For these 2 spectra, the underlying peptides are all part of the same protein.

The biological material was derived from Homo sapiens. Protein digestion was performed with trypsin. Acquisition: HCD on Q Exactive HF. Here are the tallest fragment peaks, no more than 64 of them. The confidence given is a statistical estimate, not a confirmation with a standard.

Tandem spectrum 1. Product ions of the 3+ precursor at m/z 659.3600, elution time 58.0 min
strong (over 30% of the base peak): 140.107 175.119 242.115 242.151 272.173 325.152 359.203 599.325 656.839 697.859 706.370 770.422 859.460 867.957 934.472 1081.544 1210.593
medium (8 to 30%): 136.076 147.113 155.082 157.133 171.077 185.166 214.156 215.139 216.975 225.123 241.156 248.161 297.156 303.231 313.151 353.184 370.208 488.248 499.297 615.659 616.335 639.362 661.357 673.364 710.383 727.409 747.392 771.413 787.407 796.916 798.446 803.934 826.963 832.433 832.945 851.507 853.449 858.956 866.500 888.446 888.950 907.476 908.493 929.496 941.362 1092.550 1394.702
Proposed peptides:
* IQQLVK[Propionyl]EFFNGKEPSR, 0.90
Peaks accounted for: b2 242.151; y3 359.203; y5-NH3 599.325; y10 1210.593; y1 175.119; y14-NH3^2+ 859.460; y9 1081.544; y8 934.472; y11^2+ 697.859; y14^2+ 867.957; y12^2+ 747.392; y7 787.407; y14-H2O^2+ 858.956; y6 673.364; y11 1394.702; b2-NH3 225.123; a2 214.156; b3 370.208; y13^2+ 803.934; y5 616.335; y4 488.248; b3-NH3 353.184

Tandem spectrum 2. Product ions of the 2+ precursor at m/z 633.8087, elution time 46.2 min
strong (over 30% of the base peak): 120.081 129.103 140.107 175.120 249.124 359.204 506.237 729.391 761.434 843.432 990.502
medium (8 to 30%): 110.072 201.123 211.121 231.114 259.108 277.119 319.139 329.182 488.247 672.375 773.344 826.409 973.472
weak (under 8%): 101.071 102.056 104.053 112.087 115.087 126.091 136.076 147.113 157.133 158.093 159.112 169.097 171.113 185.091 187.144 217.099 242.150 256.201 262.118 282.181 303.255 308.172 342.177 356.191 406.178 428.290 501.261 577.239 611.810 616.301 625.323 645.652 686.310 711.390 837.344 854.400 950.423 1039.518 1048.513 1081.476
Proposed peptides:
* EFFNGK[Propionyl]EPSR, 0.90
Peaks accounted for: imm. F 120.081; y3 359.204; a2 249.124; y7 843.432; y6 729.391; y8 990.502; y1 175.120; y4 488.247; b2 277.119; y5 672.375; y7-NH3 826.409; b2-H2O 259.108; y8-NH3 973.472; int(FNG) 319.139; int(FN) 262.118; int(GK[Propionyl]) 242.150; a1 102.056; y3-NH3 342.177; b5-H2O 577.239; y6-H2O^2+ 356.191; y1-NH3 158.093; int(PS) 185.091; b3-H2O 406.178; imm. R-NH3 112.087

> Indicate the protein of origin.
Endoplasmic reticulum chaperone BiP (HSPA5, P11021).

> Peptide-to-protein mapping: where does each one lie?
IQQLVKEFFNGKEPSR (371-386), EFFNGKEPSR (377-386).

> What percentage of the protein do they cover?
Coverage 2% (16/654 residues).